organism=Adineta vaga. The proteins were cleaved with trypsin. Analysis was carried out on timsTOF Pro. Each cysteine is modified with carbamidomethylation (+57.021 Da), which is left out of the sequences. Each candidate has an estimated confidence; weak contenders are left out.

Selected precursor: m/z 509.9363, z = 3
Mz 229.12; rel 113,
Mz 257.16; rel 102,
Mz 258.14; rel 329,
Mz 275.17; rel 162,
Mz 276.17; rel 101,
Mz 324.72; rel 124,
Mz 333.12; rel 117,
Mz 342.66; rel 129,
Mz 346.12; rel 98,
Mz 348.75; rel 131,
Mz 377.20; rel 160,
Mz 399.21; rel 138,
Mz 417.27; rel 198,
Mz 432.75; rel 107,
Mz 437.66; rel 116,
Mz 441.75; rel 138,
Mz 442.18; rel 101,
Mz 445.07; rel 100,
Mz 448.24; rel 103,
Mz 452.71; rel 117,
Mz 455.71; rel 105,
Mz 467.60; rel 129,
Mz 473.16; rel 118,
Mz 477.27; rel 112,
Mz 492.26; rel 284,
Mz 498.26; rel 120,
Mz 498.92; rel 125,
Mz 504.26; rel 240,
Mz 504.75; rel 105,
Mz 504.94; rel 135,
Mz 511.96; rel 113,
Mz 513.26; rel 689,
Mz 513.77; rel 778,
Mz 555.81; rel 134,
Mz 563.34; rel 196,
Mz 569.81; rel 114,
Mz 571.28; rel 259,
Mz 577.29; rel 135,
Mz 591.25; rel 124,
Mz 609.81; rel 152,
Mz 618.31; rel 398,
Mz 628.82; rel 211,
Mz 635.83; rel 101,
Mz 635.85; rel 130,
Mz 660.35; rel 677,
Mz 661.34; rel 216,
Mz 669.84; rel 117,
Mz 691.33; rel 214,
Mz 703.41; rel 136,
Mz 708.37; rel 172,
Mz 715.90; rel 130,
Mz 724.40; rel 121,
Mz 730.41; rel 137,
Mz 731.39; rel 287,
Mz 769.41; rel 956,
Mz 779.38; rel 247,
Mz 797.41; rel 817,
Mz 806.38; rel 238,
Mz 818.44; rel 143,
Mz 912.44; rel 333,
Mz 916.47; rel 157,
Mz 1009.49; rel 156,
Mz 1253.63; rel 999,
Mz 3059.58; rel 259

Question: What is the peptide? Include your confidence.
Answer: IFRENHLDIDQK
Reliability: 99%

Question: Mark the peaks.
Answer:
- 275.17: y2
- 618.31: y5
- 731.39: y6
- 417.27: b3
- 660.35: b5
- 797.41: b6
- 399.21: b6²⁺
- 513.26: b8²⁺
- 569.81: b9²⁺
- 1253.63: b10
- 257.16: y2-H2O
- 258.14: y2-NH3
- 504.75: b8-NH3²⁺
- 769.41: a6
- 504.26: precursor-NH3³⁺

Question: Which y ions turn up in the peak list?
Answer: y2, y5 and y6.

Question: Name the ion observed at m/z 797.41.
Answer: That peak, m/z 797.41, is b6: the first 6 residues (IFRENH), charge 1+.

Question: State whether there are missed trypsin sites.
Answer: After R3; 1 in total.